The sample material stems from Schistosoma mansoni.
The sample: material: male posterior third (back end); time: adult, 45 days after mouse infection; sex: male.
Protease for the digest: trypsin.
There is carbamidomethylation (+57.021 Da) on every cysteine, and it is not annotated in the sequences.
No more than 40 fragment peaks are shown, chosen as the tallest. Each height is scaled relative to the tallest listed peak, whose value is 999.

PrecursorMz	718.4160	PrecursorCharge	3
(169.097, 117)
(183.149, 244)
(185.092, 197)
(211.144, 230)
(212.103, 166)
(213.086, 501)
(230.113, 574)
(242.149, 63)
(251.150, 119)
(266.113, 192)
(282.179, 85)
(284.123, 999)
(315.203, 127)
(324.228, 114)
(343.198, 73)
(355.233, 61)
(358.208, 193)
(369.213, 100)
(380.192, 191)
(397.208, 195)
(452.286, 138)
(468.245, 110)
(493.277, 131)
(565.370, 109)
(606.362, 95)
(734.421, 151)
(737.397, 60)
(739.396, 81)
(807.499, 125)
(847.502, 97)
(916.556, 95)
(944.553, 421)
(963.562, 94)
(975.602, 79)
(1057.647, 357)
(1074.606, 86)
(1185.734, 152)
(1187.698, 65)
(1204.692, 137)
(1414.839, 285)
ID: DPALATGIPILQLLEHIKPN [high, 99%]
Calculated mass: 2152.2256 Da; Explained intensity: 75%; Cleavages seen: 10 of 19; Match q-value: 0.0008; Specificity: one end was not made by the enzyme; Order taken from the database: D1-P2, T6-I8, P9-I10, L11-Q12, E15-I17, P19-N20
Explained peaks:
(169.097, 117) [PA internal]
(183.149, 244) [IP-CO internal]
(185.092, 197) [a2]
(211.144, 230) [IP internal]
(212.103, 166) [y2-H2O]
(213.086, 501) [b2]
(230.113, 574) [y2]
(242.149, 63) [LQ internal]
(251.150, 119) [HI internal]
(266.113, 192) [b3-H2O]
(282.179, 85) [PAL internal]
(284.123, 999) [b3]
(315.203, 127) [?]
(324.228, 114) [IPI internal]
(343.198, 73) [LATG internal]
(355.233, 61) [ILQ internal]
(358.208, 193) [y3]
(369.213, 100) [a4]
(380.192, 191) [LEH internal]
(397.208, 195) [b4]
(452.286, 138) [PILQ internal]
(468.245, 110) [b5]
(493.277, 131) [LLEH internal]
(565.370, 109) [PILQL internal]
(606.362, 95) [?]
(734.421, 151) [?]
(737.397, 60) [y6]
(739.396, 81) [b8]
(807.499, 125) [?]
(847.502, 97) [?]
(916.556, 95) [?]
(944.553, 421) [?]
(963.562, 94) [y8]
(975.602, 79) [?]
(1057.647, 357) [?]
(1074.606, 86) [?]
(1185.734, 152) [?]
(1187.698, 65) [?]
(1204.692, 137) [y10]
(1414.839, 285) [y12]